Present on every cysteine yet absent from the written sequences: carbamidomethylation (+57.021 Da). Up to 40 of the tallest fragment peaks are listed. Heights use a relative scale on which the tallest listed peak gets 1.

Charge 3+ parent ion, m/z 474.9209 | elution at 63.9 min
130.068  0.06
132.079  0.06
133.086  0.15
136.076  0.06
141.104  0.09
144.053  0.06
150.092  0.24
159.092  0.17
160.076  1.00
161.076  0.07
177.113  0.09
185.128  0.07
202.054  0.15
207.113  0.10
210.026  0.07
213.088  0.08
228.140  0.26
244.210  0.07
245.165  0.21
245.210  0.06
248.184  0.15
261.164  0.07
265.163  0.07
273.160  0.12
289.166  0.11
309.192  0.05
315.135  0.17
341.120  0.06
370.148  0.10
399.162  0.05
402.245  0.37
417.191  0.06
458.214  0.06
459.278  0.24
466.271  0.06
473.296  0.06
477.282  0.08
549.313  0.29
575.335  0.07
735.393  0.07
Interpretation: AYKIPDWFLNR
P(correct): 90%
Next best: none
Modifications: none
Monoisotopic mass: 1421.7456 Da
Error: -3.3 ppm
Intensity explained: 21%
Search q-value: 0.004
Fragment assignments: 402.245: y3, 549.313: y4, 159.092: imm W, 289.166: y2, 207.113: a2, 735.393: y5, 136.076: imm Y

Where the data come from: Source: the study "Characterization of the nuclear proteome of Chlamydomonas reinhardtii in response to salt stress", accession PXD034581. The sample comes from Chlamydomonas reinhardtii. Sample details: strain: CC-503 cw92 mt+; material: cells; extract: nuclear proteins; medium: TAP medium; time: 24 h. The peptides result from digestion with trypsin. Instrument | maXis.